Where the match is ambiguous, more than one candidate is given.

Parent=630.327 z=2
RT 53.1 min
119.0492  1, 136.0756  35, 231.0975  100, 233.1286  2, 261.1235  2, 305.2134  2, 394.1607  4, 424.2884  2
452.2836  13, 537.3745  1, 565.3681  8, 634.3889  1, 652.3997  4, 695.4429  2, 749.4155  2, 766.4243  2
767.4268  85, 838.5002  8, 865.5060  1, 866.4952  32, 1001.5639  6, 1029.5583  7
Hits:
  [TMTpro]-FLSDVYPD [secure, 99%]
Cleavages seen: 6 of 7
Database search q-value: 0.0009
Termini: one end was not made by the enzyme
Residues the ladder does not order: P7-D8
Fragment ions:
- 231.10: y(2)
- 394.16: y(3)
- 452.28: b(1)
- 565.37: b(2)
- 652.40: b(3)
- 767.43: b(4)
- 866.50: b(5)
- 1029.56: b(6)
- 634.39: b(3)-H2O
- 749.42: b(4)-H2O
- 424.29: a(1)
- 537.37: a(2)
- 838.50: a(5)
- 1001.56: a(6)
- 233.13: internal YP-CO
- 261.12: internal YP
- 136.08: immonium Y
- 305.21: cleaved tag

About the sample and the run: Sample organism: Mus musculus. Streptavidin bead enrichment of biotinylated proteins, on-bead trypsin digestion, TMTpro labelling, pooling, high-pH reversed-phase fractionation (6 or 12 fractions); nanoLC on Accucore C18 with FAIMS on Orbitrap Exploris 480 or Ascend, HCD MS2. Recorded for this sample: extract: streptavidin-enriched biotinylated proteins; fraction: fraction 3. The digesting enzyme was trypsin. Fragmentation was done with HCD.